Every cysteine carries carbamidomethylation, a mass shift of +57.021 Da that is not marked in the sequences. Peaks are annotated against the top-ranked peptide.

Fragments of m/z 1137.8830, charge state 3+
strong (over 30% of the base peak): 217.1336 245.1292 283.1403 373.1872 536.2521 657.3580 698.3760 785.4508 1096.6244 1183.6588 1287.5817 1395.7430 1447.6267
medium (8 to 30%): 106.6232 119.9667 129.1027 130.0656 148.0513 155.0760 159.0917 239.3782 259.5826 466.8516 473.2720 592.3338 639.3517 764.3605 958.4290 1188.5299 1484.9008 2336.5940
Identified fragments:
y1-H2O	129.1027
imm. W	159.0917
a2	217.1336
b2	245.1292
internal PAN	283.1403
b3	373.1872
y5	473.2720
b4	536.2521
y12++	592.3338
y7-H2O	639.3517
y7	657.3580
y14++	698.3760
b6	764.3605
y8	785.4508
b16++	958.4290
y11	1096.6244
y12	1183.6588
b10	1188.5299
b11	1287.5817
y14	1395.7430
b12	1447.6267
Ranked matches: {"[Delta:H(2)C(2)]-AFQYVETHGEVCPANWTPDSPTIKPSPAASK": "very low, 35%"}
Precursor neutral mass: 3410.627 Da

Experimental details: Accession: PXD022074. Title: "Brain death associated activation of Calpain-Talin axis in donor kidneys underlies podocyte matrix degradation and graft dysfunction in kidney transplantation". The material is from Homo sapiens. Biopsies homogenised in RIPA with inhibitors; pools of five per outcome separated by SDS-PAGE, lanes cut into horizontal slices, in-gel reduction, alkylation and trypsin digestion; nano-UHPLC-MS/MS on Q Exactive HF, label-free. Sample conditions: run type: fraction series; material: kidney cortex biopsy, pooled; fraction: gel slice 20. Digest: trypsin. Instrument used: Q Exactive HF.